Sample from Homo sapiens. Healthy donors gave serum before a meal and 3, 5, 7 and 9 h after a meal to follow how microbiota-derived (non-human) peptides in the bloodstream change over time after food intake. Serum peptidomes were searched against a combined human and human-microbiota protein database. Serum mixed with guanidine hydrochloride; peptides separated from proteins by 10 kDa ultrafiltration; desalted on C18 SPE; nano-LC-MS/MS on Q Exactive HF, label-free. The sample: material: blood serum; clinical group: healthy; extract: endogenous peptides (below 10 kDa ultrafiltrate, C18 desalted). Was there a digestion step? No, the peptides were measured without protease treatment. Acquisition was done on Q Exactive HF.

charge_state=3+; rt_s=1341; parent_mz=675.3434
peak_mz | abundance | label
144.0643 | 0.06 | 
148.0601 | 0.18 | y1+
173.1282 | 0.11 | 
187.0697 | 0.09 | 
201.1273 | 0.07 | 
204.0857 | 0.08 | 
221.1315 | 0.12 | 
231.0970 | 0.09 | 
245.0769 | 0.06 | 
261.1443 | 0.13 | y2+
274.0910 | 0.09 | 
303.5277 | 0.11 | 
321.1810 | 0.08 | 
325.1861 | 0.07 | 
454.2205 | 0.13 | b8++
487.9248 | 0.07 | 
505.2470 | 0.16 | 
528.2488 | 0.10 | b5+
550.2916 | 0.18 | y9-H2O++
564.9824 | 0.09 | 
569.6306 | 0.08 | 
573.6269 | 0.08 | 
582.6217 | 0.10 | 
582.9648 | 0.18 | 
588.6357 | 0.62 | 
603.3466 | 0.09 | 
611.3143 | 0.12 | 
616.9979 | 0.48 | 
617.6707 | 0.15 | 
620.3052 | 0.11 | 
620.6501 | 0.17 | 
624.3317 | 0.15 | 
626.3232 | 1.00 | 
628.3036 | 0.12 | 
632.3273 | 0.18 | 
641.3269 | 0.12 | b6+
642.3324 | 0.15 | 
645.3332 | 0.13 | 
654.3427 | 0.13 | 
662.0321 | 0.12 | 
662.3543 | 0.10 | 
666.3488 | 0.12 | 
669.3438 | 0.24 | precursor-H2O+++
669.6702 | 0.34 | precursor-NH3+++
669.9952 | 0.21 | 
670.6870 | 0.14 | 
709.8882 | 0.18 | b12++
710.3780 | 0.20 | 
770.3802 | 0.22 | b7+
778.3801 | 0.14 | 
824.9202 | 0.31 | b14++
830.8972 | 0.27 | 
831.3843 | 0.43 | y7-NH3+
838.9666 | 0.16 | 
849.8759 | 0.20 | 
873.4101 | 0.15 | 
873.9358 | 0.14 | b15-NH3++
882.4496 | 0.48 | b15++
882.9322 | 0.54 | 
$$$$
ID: ARGENLEHLRNKTEDLE
Posterior probability: 0.99
Elemental formula: C83H138N28O31 | Calculated monoisotopic mass: 2023.0083 Da | Bond coverage: 8 of 16 | Residues whose order the peaks leave open: A1-N5, L9-K12, T13-E14